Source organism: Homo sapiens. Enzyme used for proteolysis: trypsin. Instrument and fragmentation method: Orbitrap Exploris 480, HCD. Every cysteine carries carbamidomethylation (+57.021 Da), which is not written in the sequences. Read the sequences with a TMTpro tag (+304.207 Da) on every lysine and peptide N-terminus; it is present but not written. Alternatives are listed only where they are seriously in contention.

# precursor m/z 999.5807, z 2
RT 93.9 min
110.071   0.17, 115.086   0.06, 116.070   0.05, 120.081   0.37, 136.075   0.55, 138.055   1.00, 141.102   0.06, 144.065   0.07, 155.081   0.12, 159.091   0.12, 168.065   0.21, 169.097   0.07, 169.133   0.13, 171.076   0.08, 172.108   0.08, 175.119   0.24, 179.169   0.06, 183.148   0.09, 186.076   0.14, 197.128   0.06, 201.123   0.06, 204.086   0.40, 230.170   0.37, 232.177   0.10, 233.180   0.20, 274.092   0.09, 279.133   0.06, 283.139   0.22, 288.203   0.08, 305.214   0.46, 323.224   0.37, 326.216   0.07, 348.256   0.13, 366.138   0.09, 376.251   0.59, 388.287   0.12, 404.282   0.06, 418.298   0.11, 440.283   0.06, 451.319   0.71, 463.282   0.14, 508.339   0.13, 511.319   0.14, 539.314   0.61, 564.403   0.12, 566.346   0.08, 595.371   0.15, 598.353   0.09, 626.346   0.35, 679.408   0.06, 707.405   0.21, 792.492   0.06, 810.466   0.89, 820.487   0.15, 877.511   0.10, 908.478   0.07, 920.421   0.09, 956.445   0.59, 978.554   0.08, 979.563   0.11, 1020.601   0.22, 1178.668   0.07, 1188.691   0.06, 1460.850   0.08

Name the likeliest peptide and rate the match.
1) AYPAIGTPIPFDK, near certain

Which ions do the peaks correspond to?
120.08 Imm-F | 136.08 Imm-Y | 305.21 whole tag | 348.26 a1 | 376.25 b1 | 451.32 y1 | 511.32 a2 | 539.31 b2 | 566.35 y2 | 679.41 a4 | 707.41 b4 | 792.49 a5 | 810.47 y4 | 820.49 b5 | 877.51 b6 | 978.55 b7 | 1020.60 y6 | 1178.67 y8 | 1188.69 b9

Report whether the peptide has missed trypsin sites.
No site was missed.